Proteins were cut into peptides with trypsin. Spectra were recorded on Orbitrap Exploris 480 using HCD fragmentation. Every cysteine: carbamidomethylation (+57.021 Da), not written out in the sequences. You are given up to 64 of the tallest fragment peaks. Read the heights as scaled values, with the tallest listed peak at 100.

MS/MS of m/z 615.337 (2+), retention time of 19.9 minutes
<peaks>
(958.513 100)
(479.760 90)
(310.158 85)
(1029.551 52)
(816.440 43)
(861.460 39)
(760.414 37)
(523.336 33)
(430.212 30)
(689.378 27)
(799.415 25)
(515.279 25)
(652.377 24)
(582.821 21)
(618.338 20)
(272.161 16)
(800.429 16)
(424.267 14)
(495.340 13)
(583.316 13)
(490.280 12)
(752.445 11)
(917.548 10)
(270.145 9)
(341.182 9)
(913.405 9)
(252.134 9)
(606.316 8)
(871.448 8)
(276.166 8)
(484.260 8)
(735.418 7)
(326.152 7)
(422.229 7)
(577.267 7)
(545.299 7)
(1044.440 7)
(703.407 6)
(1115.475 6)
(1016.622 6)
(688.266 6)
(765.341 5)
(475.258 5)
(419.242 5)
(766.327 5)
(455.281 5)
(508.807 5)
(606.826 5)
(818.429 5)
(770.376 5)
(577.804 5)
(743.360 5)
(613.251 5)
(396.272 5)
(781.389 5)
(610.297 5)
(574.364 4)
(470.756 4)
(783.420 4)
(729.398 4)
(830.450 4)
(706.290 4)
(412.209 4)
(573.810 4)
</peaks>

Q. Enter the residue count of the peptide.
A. 12 residues in total.

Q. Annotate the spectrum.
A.
419.242	y3 +LMR
490.280	y4 +A
618.338	y5 +Q
689.378	y6 +A
760.414	y7 +A
861.460	y8 +T
958.513	y9 +P
479.760	y9++
1029.551	y10 +A
515.279	y10++
272.161	b3 +TVA
422.229	y8-H2O++
470.756	y9-H2O++
606.826	prec-NH3++
252.134	int(APT-H2O)
270.145	int(APT)
341.182	int(APTA)

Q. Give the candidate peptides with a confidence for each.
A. TVAPTAAQALMR (prob. 99%)